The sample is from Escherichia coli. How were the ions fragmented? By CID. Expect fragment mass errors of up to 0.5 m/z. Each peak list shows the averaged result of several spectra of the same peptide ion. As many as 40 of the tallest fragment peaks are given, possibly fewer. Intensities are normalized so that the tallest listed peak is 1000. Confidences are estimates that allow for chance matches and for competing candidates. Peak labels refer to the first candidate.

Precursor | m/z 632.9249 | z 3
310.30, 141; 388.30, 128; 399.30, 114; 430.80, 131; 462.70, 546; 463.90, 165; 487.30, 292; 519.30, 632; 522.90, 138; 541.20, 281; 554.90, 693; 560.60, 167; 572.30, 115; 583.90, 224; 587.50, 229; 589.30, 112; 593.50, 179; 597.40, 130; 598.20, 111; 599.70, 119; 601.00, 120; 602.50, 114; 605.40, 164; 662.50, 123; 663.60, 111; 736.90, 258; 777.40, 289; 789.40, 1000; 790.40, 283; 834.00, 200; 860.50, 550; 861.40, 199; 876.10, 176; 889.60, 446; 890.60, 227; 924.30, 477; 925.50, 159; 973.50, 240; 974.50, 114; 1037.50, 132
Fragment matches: 310.30 y2, 572.30 y4, 789.40 y6, 860.50 y7, 430.80 y7²⁺, 973.50 y8, 487.30 y8²⁺, 777.40 b6, 924.30 b7, 462.70 b7²⁺, 1037.50 b8, 519.30 b8²⁺, 554.90 b9²⁺, 736.90 b12²⁺, 876.10 b14²⁺, 790.40 y6+i, 861.40 y7+i, 974.50 y8+i
ID: HEM(+15.99)SEFM(+15.99)IAC(+57.02)GFDYK
Confidence in the match: confident
PTMs: oxidation on M3, oxidation on M7 and carbamidomethylation on C10
Monoisotopic mass: 1895.7528 Da
From protein: Argininosuccinate synthase (argG, P0A6E4)
Protein's organism: Escherichia coli